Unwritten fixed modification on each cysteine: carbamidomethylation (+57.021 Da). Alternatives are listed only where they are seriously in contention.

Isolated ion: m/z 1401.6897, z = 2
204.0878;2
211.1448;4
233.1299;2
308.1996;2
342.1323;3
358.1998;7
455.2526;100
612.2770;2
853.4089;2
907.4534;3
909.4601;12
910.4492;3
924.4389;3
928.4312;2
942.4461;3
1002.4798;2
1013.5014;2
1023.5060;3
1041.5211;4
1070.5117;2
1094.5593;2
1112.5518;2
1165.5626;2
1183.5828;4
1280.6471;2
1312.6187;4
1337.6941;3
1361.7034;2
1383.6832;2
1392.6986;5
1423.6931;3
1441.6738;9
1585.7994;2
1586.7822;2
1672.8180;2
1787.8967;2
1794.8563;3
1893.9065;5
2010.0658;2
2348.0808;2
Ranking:
1) LGLGIDEDEVAAEEPNAAVPDEIPPLE: 90%
Modifications: none
Molecular formula: C122H192N28O47
Theoretical neutral mass: 2801.3495 Da
Error: +5.5 ppm
Share of listed intensity explained: 80%
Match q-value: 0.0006
Source protein: Heat shock protein HSP 90-beta (HSP90AB1, P08238)
Protein positions: 686-712
Species: Homo sapiens
Measured neutral mass: 2801.365 Da
Specificity: one end was not made by the enzyme
Peaks accounted for: 455.2526 is y4; 909.4601 is y8; 1441.6738 is b14; 358.1998 is y3; 1893.9065 is b19; 1392.6986 is prec-H2O^2; 1041.5211 is b10; 1183.5828 is b12; 211.1448 is int IP; 1312.6187 is b13; 342.1323 is int PDE; 1023.5060 is b10-H2O; 924.4389 is b9-H2O; 1794.8563 is b18; 942.4461 is b9; 1112.5518 is b11; 1165.5626 is b12-H2O; 308.1996 is int IPP; 1361.7034 is y13; 1672.8180 is y16-H2O

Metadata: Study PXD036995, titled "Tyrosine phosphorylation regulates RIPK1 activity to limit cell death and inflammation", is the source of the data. The biological source of the sample is Homo sapiens. Conditions of this sample: strain: HEK293T; material: cells; genotype: overexpression of Flag-tagged human RIPK1; treatment: anti-Flag pull-down of Flag-RIPK1; extract: anti-Flag immunoprecipitate, in-gel tryptic digest. The protein sample was treated with trypsin for digestion. The fragmentation method was HCD, and the measurements were made on Orbitrap Fusion.